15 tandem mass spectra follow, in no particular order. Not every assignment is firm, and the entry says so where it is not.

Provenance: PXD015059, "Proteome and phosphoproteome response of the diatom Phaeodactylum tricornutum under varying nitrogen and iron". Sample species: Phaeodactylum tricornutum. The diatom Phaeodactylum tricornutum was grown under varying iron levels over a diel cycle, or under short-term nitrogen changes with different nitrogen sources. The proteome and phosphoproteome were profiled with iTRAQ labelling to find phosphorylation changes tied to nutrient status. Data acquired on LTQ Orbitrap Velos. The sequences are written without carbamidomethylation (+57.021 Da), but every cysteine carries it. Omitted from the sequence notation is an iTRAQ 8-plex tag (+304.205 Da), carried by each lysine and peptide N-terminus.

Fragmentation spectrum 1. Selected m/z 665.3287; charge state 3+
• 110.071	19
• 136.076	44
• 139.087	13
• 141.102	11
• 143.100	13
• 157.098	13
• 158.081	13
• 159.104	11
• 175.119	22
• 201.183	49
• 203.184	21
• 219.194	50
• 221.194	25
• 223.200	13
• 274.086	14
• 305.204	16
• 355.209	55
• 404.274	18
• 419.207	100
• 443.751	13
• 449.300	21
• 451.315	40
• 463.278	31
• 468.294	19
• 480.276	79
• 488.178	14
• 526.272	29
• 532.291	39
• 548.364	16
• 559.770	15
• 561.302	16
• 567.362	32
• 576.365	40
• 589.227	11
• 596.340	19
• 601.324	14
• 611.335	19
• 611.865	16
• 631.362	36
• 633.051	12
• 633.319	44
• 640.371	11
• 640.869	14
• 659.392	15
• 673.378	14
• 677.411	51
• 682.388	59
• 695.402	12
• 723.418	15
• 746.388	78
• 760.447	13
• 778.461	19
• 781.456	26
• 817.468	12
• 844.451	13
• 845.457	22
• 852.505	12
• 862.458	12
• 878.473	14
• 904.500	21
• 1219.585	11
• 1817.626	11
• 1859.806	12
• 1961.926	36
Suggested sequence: GTITTGS(ph)M(ox)VDVIP(ox)MR
Probability correct: 0.90
Runners-up: GTITT(ph)GSM(ox)VDVIPM(ox)R, probability 0.05
Too few site-determining ions to place the modification firmly.
Mods: phosphorylation on S7, oxidation on M8 and oxidation on P13
Elemental formula: C73[13C]7H141N21[15N]O30PS2
Calculated mass: 1992.9568 Da
Observed mass: 1992.964 Da
Annotated peaks for the first candidate:
mz,ion
175.119,y1+
419.207,y3+
532.291,y4+
631.362,y5+
746.388,y6+
845.457,y7+
463.278,b2+
576.365,b3+
677.411,b4+
778.461,b5+
559.770,y10-H3PO4++
1219.585,y11-H3PO4+
760.447,b5-H2O+
817.468,b6-H2O+
904.500,b7-H3PO4+
548.364,a3+

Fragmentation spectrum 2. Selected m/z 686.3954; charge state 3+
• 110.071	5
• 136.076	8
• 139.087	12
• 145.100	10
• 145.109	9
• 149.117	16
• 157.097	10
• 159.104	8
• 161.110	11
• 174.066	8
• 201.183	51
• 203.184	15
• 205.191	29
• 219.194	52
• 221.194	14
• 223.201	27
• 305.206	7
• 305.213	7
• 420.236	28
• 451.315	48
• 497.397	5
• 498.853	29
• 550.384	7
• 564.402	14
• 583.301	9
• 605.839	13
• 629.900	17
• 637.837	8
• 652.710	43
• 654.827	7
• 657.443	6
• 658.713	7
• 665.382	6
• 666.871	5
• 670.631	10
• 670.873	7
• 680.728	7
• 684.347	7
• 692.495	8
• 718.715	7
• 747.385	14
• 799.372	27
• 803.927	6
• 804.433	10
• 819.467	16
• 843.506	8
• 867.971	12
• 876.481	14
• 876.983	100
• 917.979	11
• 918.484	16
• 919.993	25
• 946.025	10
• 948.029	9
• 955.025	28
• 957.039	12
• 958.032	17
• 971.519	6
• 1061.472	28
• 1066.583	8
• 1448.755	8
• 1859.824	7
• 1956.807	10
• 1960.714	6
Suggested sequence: DYTDFDKIK
Probability correct: 0.99
Runners-up: none in contention
Mods: only the fixed ones
Elemental formula: C73[13C]21H149N20[15N]3O27
Calculated mass: 2056.1609 Da
Observed mass: 2056.164 Da
Annotated peaks:
mz,ion
451.315,y1+
564.402,y2+
498.853,y3++
629.900,y5++
819.467,y8++
420.236,b1+
583.301,b2+
684.347,b3+
799.372,b4+
1061.472,b6+
747.385,b7++
803.927,b8++
136.076,immonium Y
305.213,whole tag
804.433,b8++ 13C

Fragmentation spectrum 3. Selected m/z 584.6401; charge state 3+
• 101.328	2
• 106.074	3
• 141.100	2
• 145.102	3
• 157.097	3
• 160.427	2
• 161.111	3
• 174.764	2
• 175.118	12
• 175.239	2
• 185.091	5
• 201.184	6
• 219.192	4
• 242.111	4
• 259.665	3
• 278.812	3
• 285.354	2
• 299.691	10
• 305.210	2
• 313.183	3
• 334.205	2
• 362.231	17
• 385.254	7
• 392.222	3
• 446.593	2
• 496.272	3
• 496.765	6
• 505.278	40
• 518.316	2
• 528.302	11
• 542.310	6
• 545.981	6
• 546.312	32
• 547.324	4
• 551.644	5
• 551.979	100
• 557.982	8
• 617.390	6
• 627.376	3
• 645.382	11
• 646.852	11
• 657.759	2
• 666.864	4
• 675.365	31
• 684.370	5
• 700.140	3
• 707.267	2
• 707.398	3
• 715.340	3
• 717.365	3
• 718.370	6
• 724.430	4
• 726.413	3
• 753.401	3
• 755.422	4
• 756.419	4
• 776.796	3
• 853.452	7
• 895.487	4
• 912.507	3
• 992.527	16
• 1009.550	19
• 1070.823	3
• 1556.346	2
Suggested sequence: GPSVPSTGS(ph)GRPLR
Probability correct: 0.85
Runners-up: GPSVPS(ph)TGSGRPLR, probability 0.10
Too few site-determining ions to place the modification firmly.
Mods: phosphorylation on S9
Elemental formula: C64[13C]7H123N23[15N]O25P
Calculated mass: 1750.9034 Da
Observed mass: 1750.898 Da
Annotated peaks for the first candidate:
mz,ion
175.118,y1+
385.254,y3+
299.691,y5++
362.231,b1+
546.312,b3+
645.382,b4+
334.205,y6-H3PO4++
1009.550,y10-H3PO4+
505.278,y10-H3PO4++
646.852,y13-H3PO4++
528.302,b3-H2O+
627.376,b4-H2O+
724.430,b5-H2O+
912.507,b7-H2O+
518.316,a3+
617.390,a4+
551.979,prec-H3PO4+++
157.097,int(PS-CO)
185.091,int(PS)
305.210,whole tag
547.324,b3+ 13C

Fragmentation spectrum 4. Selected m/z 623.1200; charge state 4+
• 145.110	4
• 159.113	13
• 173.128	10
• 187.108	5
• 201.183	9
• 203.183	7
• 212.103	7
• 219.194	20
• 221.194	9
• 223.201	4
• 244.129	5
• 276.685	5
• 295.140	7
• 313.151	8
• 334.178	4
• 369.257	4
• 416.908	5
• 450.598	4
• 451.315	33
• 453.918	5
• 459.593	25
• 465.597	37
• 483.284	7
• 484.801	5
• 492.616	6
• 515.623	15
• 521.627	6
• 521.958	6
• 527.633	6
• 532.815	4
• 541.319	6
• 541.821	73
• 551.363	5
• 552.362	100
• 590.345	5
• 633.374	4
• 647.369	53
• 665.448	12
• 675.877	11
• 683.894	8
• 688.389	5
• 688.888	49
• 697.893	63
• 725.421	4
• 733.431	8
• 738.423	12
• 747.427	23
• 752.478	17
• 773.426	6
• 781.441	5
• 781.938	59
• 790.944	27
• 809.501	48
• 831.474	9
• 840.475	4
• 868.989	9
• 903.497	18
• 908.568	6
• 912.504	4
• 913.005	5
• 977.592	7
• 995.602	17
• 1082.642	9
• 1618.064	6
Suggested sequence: KGSSNPNTVSVGSITK with an M+1 precursor
Probability correct: 0.99
Runners-up: none in contention
Mods: only the fixed ones
Elemental formula: C86[13C]21H186N29[15N]3O34
Calculated mass: 2487.4425 Da
Observed mass: 2488.451 Da (M+1 peak)
Annotated peaks:
mz,ion
451.315,y1+
552.362,y2+
276.685,y2++
665.448,y3+
752.478,y4+
809.501,y5+
908.568,y6+
995.602,y7+
369.257,b1++
484.801,b4++
1082.642,b5+
541.821,b5++
590.345,b6++
647.369,b7++
697.893,b8++
747.427,b9++
790.944,b10++
840.475,b11++
868.989,b12++
912.504,b13++
977.592,y7-H2O+
532.815,b5-H2O++
688.888,b8-H2O++
738.423,b9-H2O++
781.938,b10-H2O++
831.474,b11-H2O++
903.497,b13-H2O++
159.113,int(VS-CO)
187.108,int(VS)
212.103,int(NP)
244.129,int(SVG)
295.140,int(PNT-H2O)
313.151,int(PNT)
913.005,b13++ 13C

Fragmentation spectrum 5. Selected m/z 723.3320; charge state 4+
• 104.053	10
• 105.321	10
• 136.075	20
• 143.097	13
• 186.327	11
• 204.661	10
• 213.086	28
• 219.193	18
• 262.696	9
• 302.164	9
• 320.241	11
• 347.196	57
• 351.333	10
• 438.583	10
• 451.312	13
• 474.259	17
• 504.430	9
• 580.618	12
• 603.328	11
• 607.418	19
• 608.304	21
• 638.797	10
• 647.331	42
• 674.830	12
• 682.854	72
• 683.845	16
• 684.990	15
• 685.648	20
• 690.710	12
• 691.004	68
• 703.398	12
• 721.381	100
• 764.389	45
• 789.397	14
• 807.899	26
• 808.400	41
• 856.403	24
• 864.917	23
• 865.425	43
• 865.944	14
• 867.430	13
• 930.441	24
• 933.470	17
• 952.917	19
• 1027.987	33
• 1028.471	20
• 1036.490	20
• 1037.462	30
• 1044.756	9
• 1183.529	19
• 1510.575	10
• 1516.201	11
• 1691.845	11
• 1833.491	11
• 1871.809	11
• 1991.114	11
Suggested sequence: SM(ox)S(ph)LPDMNSYAAQQEDDKR
Probability correct: 0.60
Runners-up: S(ph)M(ox)SLPDMNSYAAQQEDDKR, probability 0.40
Too few site-determining ions to place the modification firmly.
Observed mass: 2889.299 Da
Annotated peaks for the first candidate:
mz,ion
607.418,y2+
647.331,y8++
682.854,y9++
764.389,y10++
807.899,y11++
864.917,y12++
930.441,y13++
1036.490,y15++
856.403,y12-NH3++
1027.987,y15-NH3++
608.304,b3-H3PO4+
721.381,b4-H3PO4+
933.470,b6-H3PO4+
213.086,int(PD)
104.053,immonium M
136.075,immonium Y
808.400,y11++ 13C
865.425,y12++ 13C

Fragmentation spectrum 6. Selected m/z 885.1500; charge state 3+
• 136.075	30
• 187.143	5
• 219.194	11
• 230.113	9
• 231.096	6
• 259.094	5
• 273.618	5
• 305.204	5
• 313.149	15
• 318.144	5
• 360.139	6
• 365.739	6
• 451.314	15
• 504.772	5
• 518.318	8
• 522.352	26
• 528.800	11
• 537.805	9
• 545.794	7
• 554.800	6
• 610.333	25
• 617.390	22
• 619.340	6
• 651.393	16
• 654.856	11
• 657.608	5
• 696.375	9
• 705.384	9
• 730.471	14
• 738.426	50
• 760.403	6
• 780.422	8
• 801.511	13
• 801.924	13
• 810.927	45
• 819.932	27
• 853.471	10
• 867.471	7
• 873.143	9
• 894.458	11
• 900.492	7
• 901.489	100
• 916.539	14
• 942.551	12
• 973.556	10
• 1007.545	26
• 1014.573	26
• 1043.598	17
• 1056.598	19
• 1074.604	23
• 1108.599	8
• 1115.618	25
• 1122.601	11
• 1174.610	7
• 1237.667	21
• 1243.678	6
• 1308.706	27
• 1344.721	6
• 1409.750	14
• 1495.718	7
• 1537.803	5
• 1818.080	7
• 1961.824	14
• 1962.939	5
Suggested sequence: NVVLADGTYATQTIYSEAK with an M+1 precursor
Probability correct: 0.99
Runners-up: none in contention
Mods: only the fixed ones
Elemental formula: C104[13C]14H190N28[15N]2O38
Calculated mass: 2651.4268 Da
Observed mass: 2652.428 Da (M+1 peak)
Annotated peaks:
mz,ion
451.314,y1+
522.352,y2+
651.393,y3+
738.426,y4+
901.489,y5+
1014.573,y6+
1115.618,y7+
1243.678,y8+
1344.721,y9+
518.318,b2+
617.390,b3+
730.471,b4+
801.511,b5+
916.539,b6+
973.556,b7+
1074.604,b8+
1237.667,b9+
1308.706,b10+
1409.750,b11+
1537.803,b12+
1056.598,b8-H2O+
230.113,int(TQ)
136.075,immonium Y

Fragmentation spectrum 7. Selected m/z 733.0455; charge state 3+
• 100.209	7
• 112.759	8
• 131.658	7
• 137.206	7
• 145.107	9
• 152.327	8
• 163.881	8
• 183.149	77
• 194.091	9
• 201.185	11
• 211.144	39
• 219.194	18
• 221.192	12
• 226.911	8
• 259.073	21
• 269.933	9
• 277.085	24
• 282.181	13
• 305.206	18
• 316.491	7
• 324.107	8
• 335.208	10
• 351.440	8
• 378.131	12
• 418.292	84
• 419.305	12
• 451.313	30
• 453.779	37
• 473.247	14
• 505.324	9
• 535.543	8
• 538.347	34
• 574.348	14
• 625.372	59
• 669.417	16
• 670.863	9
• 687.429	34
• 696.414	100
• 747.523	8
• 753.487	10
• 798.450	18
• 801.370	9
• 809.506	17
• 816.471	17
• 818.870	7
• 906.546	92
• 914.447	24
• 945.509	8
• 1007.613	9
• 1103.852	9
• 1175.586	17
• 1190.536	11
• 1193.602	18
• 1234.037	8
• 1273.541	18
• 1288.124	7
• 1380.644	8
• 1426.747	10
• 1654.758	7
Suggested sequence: ISS(ph)IEM(ox)ETPIASSK
Probability correct: 0.95
Runners-up: none in contention
Mods: phosphorylation on S3 and oxidation on M6
Elemental formula: C77[13C]14H158N21[15N]2O34PS
Calculated mass: 2196.1210 Da
Observed mass: 2196.115 Da
Annotated peaks:
mz,ion
451.313,y1+
538.347,y2+
625.372,y3+
696.414,y4+
809.506,y5+
906.546,y6+
453.779,y6++
1007.613,y7+
418.292,b1+
505.324,b2+
914.447,b5+
1190.536,b7+
574.348,b3-H3PO4+
687.429,b4-H3PO4+
816.471,b5-H3PO4+
1193.602,b8-H3PO4+
1273.541,b8-H2O+
183.149,int(PI-CO)
211.144,int(PI)
259.073,int(EM(ox)-H2O)
277.085,int(EM(ox))
282.181,int(PIA)
378.131,int(M(ox)ET)
305.206,whole tag

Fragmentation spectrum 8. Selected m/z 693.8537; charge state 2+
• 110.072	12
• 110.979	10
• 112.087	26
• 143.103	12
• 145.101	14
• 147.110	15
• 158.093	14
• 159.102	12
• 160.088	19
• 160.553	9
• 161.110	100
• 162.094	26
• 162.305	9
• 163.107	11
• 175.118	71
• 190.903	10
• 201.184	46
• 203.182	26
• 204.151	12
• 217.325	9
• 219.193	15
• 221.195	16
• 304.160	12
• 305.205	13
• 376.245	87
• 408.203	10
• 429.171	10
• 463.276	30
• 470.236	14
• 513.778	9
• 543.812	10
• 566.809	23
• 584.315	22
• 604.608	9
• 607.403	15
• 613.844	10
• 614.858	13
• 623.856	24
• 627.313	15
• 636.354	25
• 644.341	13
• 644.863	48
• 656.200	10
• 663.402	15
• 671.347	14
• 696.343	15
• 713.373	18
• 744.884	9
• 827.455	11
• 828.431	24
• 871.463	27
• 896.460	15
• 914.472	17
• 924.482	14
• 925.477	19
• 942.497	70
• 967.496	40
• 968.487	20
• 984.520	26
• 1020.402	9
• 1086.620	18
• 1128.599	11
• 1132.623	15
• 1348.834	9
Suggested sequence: ASLS(ph)PSRER
Probability correct: 0.90
Runners-up: ASLSPS(ph)RER, probability 0.05
Too few site-determining ions to place the modification firmly.
Mods: phosphorylation on S4
Elemental formula: C47[13C]7H96N18[15N]O21P
Calculated mass: 1385.6971 Da
Observed mass: 1385.693 Da
Annotated peaks for the first candidate:
mz,ion
175.118,y1+
304.160,y2+
644.341,y5+
376.245,b1+
463.276,b2+
158.093,y1-NH3+
627.313,y5-NH3+
713.373,y6-H3PO4+
644.863,prec-H3PO4++
470.236,int(PSRE)
112.087,immonium R-NH3
305.205,whole tag

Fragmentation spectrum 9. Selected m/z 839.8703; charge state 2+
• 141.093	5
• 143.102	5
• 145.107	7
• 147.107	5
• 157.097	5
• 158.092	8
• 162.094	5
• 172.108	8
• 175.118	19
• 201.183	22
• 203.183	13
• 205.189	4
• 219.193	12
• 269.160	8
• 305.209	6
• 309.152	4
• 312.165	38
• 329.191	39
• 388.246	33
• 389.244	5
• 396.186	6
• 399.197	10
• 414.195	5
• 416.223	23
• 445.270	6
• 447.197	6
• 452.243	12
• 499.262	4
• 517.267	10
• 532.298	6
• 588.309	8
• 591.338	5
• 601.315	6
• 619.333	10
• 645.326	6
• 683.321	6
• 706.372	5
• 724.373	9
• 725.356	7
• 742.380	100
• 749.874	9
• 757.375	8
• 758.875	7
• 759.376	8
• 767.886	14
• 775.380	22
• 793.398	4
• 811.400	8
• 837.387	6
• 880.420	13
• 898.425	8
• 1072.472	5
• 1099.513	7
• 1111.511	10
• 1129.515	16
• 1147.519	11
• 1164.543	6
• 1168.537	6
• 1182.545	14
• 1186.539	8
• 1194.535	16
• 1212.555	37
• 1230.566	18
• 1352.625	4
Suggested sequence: M(ox)GSSSS(ph)PGATSPGR
Probability correct: 0.90
Runners-up: M(ox)GSSS(ph)SPGATSPGR, probability 0.05
Too few site-determining ions to place the modification firmly.
Mods: oxidation on M1 and phosphorylation on S6
Elemental formula: C56[13C]7H108N20[15N]O28PS
Calculated mass: 1677.7336 Da
Observed mass: 1677.726 Da
Annotated peaks for the first candidate:
mz,ion
175.118,y1+
329.191,y3+
416.223,y4+
517.267,y5+
588.309,y6+
645.326,y7+
742.380,y8+
452.243,b1+
683.321,b4+
158.092,y1-NH3+
312.165,y3-NH3+
399.197,y4-NH3+
499.262,y5-H2O+
724.373,y8-H2O+
725.356,y8-NH3+
811.400,y9-H3PO4+
898.425,y10-H3PO4+
1072.472,y12-H3PO4+
1129.515,y13-H3PO4+
445.270,b2-CH4SO+
532.298,b3-CH4SO+
619.333,b4-CH4SO+
706.372,b5-CH4SO+
414.195,int(PGATS)
305.209,whole tag

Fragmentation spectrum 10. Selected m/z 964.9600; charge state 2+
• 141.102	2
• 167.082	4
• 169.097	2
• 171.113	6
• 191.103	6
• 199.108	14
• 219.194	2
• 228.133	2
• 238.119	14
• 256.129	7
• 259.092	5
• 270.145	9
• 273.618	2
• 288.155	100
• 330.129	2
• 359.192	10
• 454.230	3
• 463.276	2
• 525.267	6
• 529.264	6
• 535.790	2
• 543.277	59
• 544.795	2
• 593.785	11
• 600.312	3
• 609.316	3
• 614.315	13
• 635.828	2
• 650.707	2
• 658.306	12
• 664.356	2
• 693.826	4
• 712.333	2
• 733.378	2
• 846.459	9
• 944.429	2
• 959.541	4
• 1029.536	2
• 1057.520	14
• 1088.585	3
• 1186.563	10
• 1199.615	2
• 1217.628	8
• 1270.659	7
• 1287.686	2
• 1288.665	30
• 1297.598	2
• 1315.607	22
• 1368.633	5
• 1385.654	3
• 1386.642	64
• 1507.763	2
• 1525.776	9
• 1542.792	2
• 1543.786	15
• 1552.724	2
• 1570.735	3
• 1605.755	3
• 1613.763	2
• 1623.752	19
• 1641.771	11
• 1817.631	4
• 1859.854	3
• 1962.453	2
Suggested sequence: GTGGSS(ph)LLEEAPSAPTA
Probability correct: 0.95
Runners-up: none in contention
Mods: phosphorylation on S6
Elemental formula: C71[13C]7H130N20[15N]O33P
Calculated mass: 1927.9083 Da
Observed mass: 1927.905 Da
Annotated peaks:
mz,ion
191.103,y2+
288.155,y3+
359.192,y4+
543.277,y6+
614.315,y7+
664.356,b5+
944.429,b7+
1057.520,b8+
1186.563,b9+
1315.607,b10+
1386.642,b11+
1570.735,b13+
1641.771,b14+
270.145,y3-H2O+
525.267,y6-H2O+
733.378,b6-H3PO4+
846.459,b7-H3PO4+
959.541,b8-H3PO4+
1088.585,b9-H3PO4+
1217.628,b10-H3PO4+
1297.598,b10-H2O+
1288.665,b11-H3PO4+
1368.633,b11-H2O+
1552.724,b13-H2O+
1543.786,b14-H3PO4+
1623.752,b14-H2O+
1029.536,a8+
1613.763,a14+
141.102,int(AP-CO)
169.097,int(AP)
171.113,int(PT-CO)
199.108,int(PT)
238.119,int(APS-H2O)
256.129,int(APS)
259.092,int(EE)
330.129,int(EEA)
454.230,int(PSAPT)

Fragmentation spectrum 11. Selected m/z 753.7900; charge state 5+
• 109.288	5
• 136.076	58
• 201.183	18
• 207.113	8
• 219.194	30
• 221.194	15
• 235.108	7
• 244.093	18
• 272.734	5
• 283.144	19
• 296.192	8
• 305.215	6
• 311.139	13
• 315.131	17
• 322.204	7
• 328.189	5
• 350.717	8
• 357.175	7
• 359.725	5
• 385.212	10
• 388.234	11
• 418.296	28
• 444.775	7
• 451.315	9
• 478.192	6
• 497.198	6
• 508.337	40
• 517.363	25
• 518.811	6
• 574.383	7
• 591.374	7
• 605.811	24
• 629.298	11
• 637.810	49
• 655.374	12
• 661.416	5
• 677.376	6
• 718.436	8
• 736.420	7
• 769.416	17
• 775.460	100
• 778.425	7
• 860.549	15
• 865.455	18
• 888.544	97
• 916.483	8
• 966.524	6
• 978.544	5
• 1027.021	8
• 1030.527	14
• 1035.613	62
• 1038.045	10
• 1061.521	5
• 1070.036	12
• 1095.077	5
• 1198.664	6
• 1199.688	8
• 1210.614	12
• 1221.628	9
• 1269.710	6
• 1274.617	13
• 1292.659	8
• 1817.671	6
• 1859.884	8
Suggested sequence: LVGSGGIFYADQLSTDKEPM(ox)GGFNM(ox)GK with an M+1 precursor
Probability correct: 0.70
Runners-up: LVGSGGIFYADQ(deam)LSTDKEPM(ox)GGFNM(ox)GK, probability 0.15; LVGSGGIFYADQLSTDKEP(ox)MGGFNM(ox)GK with an M+1 precursor, probability 0.10
Observed mass: 3763.914 Da (M+1 peak)
Annotated peaks for the first candidate:
mz,ion
451.315,y1+
508.337,y2+
655.374,y3+
328.189,y3++
769.416,y4+
385.212,y4++
916.483,y5+
1030.527,y7+
1274.617,y9+
637.810,y9++
1070.036,y14++
418.296,b1+
517.363,b2+
574.383,b3+
661.416,b4+
718.436,b5+
775.460,b6+
888.544,b7+
1035.613,b8+
1198.664,b9+
1269.710,b10+
591.374,y3-CH4SO+
296.192,y3-CH4SO++
966.524,y7-CH4SO+
1210.614,y9-CH4SO+
605.811,y9-CH4SO++
629.298,y9-NH3++
1038.045,y14-CH4SO++
1061.521,y14-NH3++
860.549,a7+
207.113,int(YA-CO)
235.108,int(YA)
244.093,int(DQ)
283.144,int(FY-CO)
311.139,int(FY)
315.131,int(ADQ)
357.175,int(DQL)
478.192,int(YADQ)
497.198,int(FYAD)
677.376,int(DKE)
736.420,int(STDK)
778.425,int(TDKE)
136.076,immonium Y
305.215,whole tag

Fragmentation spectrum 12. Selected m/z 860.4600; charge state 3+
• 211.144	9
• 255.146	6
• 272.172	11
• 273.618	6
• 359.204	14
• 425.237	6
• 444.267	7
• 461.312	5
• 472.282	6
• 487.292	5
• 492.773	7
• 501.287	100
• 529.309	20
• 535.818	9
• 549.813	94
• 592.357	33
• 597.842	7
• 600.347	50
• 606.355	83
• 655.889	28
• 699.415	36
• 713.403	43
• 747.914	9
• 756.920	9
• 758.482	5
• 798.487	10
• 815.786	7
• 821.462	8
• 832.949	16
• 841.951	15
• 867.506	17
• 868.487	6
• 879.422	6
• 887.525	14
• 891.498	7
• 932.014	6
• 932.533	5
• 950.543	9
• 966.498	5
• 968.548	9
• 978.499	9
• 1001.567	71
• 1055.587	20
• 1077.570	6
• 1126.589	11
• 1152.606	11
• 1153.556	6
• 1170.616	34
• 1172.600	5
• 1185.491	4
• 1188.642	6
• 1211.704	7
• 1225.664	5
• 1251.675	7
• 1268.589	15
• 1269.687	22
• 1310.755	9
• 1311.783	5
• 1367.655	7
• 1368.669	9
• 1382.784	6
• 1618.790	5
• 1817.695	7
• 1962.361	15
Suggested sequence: not identified
Observed mass: 2578.358 Da

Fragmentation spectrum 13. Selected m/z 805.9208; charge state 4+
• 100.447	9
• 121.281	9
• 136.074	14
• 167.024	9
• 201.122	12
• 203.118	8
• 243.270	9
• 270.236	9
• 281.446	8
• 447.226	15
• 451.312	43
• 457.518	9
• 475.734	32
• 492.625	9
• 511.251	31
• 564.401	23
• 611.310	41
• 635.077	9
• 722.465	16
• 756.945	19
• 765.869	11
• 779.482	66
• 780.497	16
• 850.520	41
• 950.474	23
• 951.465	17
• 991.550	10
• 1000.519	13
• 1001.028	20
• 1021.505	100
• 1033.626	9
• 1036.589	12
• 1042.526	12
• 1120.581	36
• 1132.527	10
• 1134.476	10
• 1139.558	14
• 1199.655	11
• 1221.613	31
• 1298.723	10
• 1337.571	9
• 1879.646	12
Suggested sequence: no peptide assigned
Observed mass: 3219.654 Da

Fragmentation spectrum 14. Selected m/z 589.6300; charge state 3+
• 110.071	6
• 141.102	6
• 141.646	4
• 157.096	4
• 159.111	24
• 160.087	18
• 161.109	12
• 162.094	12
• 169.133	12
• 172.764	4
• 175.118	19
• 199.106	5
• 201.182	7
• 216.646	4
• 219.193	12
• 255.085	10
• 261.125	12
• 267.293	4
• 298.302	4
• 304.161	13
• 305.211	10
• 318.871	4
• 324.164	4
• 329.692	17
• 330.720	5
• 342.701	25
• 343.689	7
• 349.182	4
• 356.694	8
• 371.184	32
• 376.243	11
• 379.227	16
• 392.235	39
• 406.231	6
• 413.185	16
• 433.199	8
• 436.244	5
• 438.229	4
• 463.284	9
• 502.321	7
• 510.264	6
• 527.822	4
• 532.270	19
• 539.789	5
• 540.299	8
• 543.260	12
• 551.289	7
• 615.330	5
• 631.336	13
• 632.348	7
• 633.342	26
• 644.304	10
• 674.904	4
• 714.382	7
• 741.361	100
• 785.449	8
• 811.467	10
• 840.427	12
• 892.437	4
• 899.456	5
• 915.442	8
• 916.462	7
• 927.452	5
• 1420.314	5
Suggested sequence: ASTS(ph)PVVPTGHSSR
Probability correct: 0.80
Runners-up: AST(ph)SPVVPTGHSSR, probability 0.15
Too few site-determining ions to place the modification firmly.
Observed mass: 1765.868 Da
Annotated peaks for the first candidate:
mz,ion
175.118,y1+
349.182,y3+
543.260,y5+
644.304,y6+
741.361,y7+
371.184,y7++
840.427,y8+
376.243,b1+
463.284,b2+
927.452,b6+
510.264,y10-NH3++
633.342,b4-H3PO4+
899.456,a6+
110.071,immonium H
305.211,whole tag

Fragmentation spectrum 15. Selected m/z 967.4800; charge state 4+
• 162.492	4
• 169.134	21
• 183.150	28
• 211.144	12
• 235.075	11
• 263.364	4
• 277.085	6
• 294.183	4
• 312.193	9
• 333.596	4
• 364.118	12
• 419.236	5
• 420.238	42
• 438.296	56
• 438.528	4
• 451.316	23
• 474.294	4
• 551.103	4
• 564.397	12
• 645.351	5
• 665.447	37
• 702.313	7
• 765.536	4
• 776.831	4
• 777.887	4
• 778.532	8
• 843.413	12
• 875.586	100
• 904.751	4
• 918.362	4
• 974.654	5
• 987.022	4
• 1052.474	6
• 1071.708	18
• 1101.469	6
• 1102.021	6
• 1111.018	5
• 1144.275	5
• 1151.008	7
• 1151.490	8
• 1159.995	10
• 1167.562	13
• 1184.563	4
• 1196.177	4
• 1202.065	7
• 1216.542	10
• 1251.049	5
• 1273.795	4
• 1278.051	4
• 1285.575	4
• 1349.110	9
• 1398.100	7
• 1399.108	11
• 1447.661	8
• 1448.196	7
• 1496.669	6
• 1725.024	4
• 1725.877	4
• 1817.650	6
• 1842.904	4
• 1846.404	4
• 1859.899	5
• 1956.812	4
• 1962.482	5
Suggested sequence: unknown
Observed mass: 3865.891 Da